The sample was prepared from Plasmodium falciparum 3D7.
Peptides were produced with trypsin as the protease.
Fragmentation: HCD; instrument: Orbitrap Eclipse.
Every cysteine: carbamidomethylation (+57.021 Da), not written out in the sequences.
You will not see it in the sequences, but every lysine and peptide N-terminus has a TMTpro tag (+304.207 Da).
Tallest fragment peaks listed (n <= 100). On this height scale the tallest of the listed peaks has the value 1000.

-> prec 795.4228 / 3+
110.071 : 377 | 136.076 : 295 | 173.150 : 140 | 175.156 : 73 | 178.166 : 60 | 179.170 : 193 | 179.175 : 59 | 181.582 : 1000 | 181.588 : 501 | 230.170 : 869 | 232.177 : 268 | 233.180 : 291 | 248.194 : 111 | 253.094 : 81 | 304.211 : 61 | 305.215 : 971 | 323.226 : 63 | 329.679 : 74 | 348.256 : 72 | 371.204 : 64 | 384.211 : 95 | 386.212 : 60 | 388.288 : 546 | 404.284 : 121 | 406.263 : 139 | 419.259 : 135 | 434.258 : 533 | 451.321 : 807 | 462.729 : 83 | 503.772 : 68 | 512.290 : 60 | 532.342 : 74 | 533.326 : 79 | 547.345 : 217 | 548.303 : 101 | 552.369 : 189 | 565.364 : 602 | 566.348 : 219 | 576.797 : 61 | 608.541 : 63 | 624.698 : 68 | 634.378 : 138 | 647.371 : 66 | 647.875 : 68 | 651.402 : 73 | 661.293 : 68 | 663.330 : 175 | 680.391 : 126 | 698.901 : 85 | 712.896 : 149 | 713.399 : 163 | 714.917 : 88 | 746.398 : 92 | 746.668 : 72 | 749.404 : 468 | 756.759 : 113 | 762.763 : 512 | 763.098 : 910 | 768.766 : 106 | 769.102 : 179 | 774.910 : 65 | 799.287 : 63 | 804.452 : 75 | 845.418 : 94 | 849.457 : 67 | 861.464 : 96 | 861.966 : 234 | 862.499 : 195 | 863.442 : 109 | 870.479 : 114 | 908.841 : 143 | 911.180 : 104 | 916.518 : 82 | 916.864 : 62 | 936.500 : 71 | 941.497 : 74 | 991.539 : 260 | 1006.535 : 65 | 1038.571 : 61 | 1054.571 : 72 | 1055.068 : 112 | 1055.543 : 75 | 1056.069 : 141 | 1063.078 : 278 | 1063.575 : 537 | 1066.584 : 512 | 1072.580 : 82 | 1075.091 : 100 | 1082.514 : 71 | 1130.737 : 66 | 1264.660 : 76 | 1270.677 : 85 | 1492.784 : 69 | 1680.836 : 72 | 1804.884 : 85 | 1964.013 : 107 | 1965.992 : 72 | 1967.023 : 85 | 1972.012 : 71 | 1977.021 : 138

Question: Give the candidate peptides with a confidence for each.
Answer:
* EISDNKEIS[+79.9663]DNK (99%)

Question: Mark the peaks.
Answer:
305.215  cleaved tag
406.263  a1+
434.258  b1+
451.321  y1+
547.345  b2+
565.364  y2+
634.378  b3+
680.391  y3+
712.896  b7++
713.399  b7++ M+1
749.404  b4+
762.763  precursor-H3PO4+++
763.098  precursor-H3PO4+++ M+1
861.464  b10-H3PO4++
862.499  y5-H3PO4+
863.442  b5+
870.479  y10-H3PO4++
991.539  y6-H3PO4+

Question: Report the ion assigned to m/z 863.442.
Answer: m/z 863.442 corresponds to b5+, i.e. the first 5 residues (EISDN), charge 1+.

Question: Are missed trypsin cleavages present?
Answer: 1 (after K6).